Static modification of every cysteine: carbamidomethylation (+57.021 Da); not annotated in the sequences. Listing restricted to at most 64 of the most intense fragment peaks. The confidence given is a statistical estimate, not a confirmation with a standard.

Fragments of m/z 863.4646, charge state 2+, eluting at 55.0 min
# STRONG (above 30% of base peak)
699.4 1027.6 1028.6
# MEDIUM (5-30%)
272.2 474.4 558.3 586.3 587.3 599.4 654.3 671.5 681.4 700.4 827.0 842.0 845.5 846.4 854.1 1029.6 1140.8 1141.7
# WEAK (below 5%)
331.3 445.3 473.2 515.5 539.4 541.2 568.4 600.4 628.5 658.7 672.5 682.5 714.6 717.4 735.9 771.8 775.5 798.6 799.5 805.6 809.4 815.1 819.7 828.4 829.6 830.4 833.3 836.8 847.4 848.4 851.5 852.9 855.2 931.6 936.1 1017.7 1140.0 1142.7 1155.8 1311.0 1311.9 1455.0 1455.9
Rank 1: LAACGIIPTN[+0.9840]DITLPR
Confidence in the match: 0.90
Calculated mass: 1724.9131 Da
Matched intensity: 64%
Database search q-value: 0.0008
Taxon: Trypanosoma brucei
Precursor neutral mass: 1724.915 Da
Order not shown by the fragments: L1-A3, C4-G5, P8-N10, I12-L14, P15-R16
Interpreted peaks: 272.2 is y_2, 445.3 is a_5, 473.2 is b_5, 558.3 is a_6, 568.4 is b_6-H2O, 586.3 is b_6, 587.3 is b_6 13C, 599.4 is y_5, 600.4 is y_5 13C, 671.5 is a_7, 681.4 is b_7-H2O, 682.5 is b_7-H2O 13C, 699.4 is b_7, 700.4 is b_7 13C, 714.6 is y_6, 735.9 is y_13 2+, 1027.6 is y_9, 1028.6 is y_9 13C, 1140.8 is y_10, 1141.7 is y_10 13C, 1455.0 is b_14, 1455.9 is b_14 13C

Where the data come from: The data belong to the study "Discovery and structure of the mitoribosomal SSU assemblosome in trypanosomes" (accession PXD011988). Species sampled: Trypanosoma brucei brucei TREU927. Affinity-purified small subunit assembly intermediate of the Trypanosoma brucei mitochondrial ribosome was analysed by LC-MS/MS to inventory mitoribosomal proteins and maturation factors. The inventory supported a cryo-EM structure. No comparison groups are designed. Proteolytic enzyme: trypsin. Note that the instrument was LTQ Orbitrap Elite. Fragments were measured at unit resolution, so match them within 0.5 m/z.